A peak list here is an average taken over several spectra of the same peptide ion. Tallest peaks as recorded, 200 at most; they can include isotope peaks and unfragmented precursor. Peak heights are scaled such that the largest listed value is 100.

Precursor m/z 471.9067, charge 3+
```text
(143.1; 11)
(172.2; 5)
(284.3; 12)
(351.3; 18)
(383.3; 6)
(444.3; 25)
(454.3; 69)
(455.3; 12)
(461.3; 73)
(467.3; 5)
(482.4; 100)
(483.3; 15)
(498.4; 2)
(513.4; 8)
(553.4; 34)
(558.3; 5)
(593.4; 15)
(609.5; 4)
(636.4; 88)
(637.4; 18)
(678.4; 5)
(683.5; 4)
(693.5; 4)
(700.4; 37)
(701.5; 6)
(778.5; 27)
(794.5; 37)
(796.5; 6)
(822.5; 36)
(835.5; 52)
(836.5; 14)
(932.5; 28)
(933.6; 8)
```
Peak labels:
351.3 b(3)-H2O
444.3 y(4)-NH3
454.3 a(4)
461.3 y(4)
482.4 b(4)
483.3 b(4) isotope
636.4 b(6)
637.4 b(6) isotope
778.5 y(6)
822.5 b(7)
835.5 y(7)
836.5 y(7) isotope
932.5 y(8)
933.6 y(8) isotope
Candidates, best first:
#1 RDPLPGWMQGTR | 90%
Modified residues: none; Theoretical neutral mass: 1412.6983 Da; Backbone bonds with an ion: 5 of 11

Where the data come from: The sample analysed here came from Zea mays. Frag. method: HCD. Expect fragment mass errors of up to 0.5 m/z.